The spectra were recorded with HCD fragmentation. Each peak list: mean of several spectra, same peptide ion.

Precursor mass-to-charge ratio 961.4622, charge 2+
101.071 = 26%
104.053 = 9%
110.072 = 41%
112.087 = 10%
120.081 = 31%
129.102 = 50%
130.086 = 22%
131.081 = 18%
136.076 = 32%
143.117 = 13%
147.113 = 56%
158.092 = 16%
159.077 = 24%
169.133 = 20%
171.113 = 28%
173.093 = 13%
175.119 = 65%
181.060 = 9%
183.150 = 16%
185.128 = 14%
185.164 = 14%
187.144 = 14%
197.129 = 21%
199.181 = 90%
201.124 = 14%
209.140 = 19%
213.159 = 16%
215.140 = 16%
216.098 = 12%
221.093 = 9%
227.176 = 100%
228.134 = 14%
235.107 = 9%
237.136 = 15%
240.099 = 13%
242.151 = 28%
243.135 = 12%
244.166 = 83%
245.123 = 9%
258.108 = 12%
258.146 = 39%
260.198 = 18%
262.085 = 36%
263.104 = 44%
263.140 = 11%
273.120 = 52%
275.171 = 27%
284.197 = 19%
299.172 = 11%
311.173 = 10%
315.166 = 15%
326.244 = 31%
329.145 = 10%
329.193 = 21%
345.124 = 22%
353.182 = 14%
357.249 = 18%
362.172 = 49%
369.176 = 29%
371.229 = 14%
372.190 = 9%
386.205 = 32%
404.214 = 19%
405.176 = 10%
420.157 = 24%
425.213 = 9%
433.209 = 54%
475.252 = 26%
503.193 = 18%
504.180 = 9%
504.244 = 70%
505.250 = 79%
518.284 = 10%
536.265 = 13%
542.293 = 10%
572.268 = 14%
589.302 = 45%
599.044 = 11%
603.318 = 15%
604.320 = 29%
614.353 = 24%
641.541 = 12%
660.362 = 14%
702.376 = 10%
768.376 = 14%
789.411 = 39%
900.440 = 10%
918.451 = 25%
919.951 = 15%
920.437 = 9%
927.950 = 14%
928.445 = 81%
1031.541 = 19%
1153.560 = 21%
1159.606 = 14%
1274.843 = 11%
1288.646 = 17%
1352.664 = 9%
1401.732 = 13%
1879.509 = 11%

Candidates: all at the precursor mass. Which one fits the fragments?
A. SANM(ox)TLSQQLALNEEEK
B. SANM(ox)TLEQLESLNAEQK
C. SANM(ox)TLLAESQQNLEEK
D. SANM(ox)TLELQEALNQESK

Option B.

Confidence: 99%
Fragment assignments: imm. Q = 101.071; imm. M = 104.053; y_1-H2O = 129.102; y_1-NH3 = 130.086; a_2 = 131.081; y_1 = 147.113; b_2 = 159.077; a_3 = 245.123; y_2-NH3 = 258.146; b_3 = 273.120; y_2 = 275.171; int LNA = 299.172; int SLN = 315.166; int AEQ = 329.145; int M(ox)TL = 362.172; y_3-H2O = 386.205; y_3 = 404.214; b_4 = 420.157; y_4 = 475.252; b_5-H2O = 503.193; b_5-NH3 = 504.180; y_5-NH3 = 572.268; y_5 = 589.302; y_6 = 702.376; y_7 = 789.411; y_8-H2O = 900.440; y_8 = 918.451; y_9 = 1031.541; y_10 = 1159.606; y_11 = 1288.646; y_12 = 1401.732